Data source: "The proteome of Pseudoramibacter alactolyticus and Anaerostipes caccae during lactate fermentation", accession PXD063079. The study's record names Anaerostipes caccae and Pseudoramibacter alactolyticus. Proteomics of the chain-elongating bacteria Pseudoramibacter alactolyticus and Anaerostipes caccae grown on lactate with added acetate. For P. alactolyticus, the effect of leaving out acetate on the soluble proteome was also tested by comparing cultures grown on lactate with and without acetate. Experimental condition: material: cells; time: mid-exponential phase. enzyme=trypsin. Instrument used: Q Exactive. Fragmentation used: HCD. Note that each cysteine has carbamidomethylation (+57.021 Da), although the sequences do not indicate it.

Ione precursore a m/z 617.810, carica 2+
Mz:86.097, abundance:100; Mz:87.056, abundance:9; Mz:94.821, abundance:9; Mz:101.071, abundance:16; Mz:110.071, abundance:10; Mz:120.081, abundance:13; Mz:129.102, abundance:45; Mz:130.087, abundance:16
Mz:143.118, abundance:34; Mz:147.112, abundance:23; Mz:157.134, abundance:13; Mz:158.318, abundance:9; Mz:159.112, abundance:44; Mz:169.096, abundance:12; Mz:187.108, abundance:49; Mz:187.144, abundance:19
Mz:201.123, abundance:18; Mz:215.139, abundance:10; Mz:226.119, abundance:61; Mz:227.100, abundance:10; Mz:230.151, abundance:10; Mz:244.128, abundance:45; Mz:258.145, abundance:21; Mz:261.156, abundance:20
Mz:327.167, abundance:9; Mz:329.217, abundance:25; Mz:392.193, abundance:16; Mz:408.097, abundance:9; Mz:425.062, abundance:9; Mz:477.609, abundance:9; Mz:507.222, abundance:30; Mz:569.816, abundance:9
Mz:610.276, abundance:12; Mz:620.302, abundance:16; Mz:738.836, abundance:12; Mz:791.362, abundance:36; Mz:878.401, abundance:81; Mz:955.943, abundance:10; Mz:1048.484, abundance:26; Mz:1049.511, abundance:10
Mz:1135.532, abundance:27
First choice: VSGLSGNIDMNK, probability 99%
Elemental formula: C50H87N15O19S
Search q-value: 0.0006
Source protein: Glycosyl hydrolase family 25 (HMP0721_0693, E6MFB0)
Species: Pseudoramibacter alactolyticus
Precursor neutral mass: 1233.605 Da
Marked peaks:
Mz:86.097, abundance:100, label:immonium L/I; Mz:87.056, abundance:9, label:immonium N; Mz:94.821, abundance:9, label:unassigned; Mz:101.071, abundance:16, label:unassigned; Mz:110.071, abundance:10, label:unassigned; Mz:120.081, abundance:13, label:unassigned; Mz:129.102, abundance:45, label:y1-H2O; Mz:130.087, abundance:16, label:y1-NH3
Mz:143.118, abundance:34, label:unassigned; Mz:147.112, abundance:23, label:y1; Mz:157.134, abundance:13, label:unassigned; Mz:158.318, abundance:9, label:unassigned; Mz:159.112, abundance:44, label:a2; Mz:169.096, abundance:12, label:b2-H2O; Mz:187.108, abundance:49, label:b2; Mz:187.144, abundance:19, label:unassigned
Mz:201.123, abundance:18, label:int LS; Mz:215.139, abundance:10, label:unassigned; Mz:226.119, abundance:61, label:b3-H2O; Mz:227.100, abundance:10, label:unassigned; Mz:230.151, abundance:10, label:unassigned; Mz:244.128, abundance:45, label:b3; Mz:258.145, abundance:21, label:int SGL; Mz:261.156, abundance:20, label:y2
Mz:327.167, abundance:9, label:unassigned; Mz:329.217, abundance:25, label:unassigned; Mz:392.193, abundance:16, label:y3; Mz:408.097, abundance:9, label:unassigned; Mz:425.062, abundance:9, label:unassigned; Mz:477.609, abundance:9, label:unassigned; Mz:507.222, abundance:30, label:y4; Mz:569.816, abundance:9, label:unassigned
Mz:610.276, abundance:12, label:unassigned; Mz:620.302, abundance:16, label:y5; Mz:738.836, abundance:12, label:unassigned; Mz:791.362, abundance:36, label:y7; Mz:878.401, abundance:81, label:y8; Mz:955.943, abundance:10, label:unassigned; Mz:1048.484, abundance:26, label:unassigned; Mz:1049.511, abundance:10, label:unassigned
Mz:1135.532, abundance:27, label:y11